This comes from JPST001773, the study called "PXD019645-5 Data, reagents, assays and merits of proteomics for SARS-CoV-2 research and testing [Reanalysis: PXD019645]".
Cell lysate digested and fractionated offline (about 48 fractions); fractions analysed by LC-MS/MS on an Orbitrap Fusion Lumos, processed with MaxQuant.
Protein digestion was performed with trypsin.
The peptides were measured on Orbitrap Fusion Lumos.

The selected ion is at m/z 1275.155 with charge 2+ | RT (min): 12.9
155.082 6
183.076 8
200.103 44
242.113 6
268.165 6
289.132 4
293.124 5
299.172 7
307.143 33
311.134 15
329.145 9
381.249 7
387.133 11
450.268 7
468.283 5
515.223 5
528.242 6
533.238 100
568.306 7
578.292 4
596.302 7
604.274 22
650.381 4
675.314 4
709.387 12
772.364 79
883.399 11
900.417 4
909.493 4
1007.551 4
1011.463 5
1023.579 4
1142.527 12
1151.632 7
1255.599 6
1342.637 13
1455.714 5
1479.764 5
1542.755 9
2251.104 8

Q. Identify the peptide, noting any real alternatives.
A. AQVPGSSPGLLSLSLNQQPAAPEC[+57.0215]K
Match probability: 99%

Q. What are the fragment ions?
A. 155.08 int. PG, 183.08 b2-NH3, 200.10 b2, 242.11 int. PGS, 268.17 int. PGL, 289.13 y2-H2O, 299.17 b3, 307.14 y2, 329.15 int. PGSS, 381.25 int. PGLL, 387.13 int. PEC[+57.0215], 468.28 int. PGLLS, 515.22 y4-H2O, 533.24 y4, 604.27 y5, 675.31 y6, 772.36 y7, 883.40 y8-NH3, 900.42 y8, 1007.55 b11, 1011.46 y9-NH3, 1142.53 y10, 1255.60 y11, 1342.64 y12, 1455.71 y13, 1542.76 y14

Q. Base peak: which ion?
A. The m/z 533.238 peak is y4, meaning the last 4 residues (PECK), charge 1+.

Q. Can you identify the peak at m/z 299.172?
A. mz=299.172; ion=b3; description=the first 3 residues (AQV), charge 1+

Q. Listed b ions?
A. b2, b3 and b11.

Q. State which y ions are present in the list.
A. y2, y4, y5, y6, y7, y8, y10, y11, y12, y13 and y14.